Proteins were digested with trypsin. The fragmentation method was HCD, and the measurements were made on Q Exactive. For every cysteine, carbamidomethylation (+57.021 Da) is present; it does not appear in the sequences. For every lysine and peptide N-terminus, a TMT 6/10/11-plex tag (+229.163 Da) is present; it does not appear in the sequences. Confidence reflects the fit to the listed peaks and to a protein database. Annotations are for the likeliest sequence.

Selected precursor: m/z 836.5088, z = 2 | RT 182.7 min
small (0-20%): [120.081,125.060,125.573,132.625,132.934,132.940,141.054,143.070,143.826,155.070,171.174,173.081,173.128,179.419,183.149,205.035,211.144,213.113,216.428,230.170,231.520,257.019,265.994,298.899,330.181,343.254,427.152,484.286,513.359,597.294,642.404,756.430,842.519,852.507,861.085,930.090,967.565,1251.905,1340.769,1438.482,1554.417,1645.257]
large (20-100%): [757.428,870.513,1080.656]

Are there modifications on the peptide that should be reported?
No, none.

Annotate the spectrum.
343.254  b(1) +L
513.359  b(3) +VA
642.404  b(4) +E
757.428  b(5) +D
870.513  b(6) +I
967.565  b(7) +P
1080.656  b(8) +L
852.507  b(6)-H2O
842.519  a(6)
183.149  internal-IP-CO
211.144  internal-IP
120.081  immonium F
230.170  whole tag

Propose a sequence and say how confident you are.
1. LVAEDIPLLFSLL (confidence 0.99)

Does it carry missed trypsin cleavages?
There are none.

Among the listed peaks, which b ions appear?
b1, b3, b4, b5, b6, b7 and b8.

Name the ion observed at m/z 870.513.
Ion: b(6). m/z: 870.513. Corresponds to the first 6 residues (LVAEDI), charge 1+.

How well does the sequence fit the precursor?
The deviation from the calculated m/z of 836.5104 is -1.9 ppm.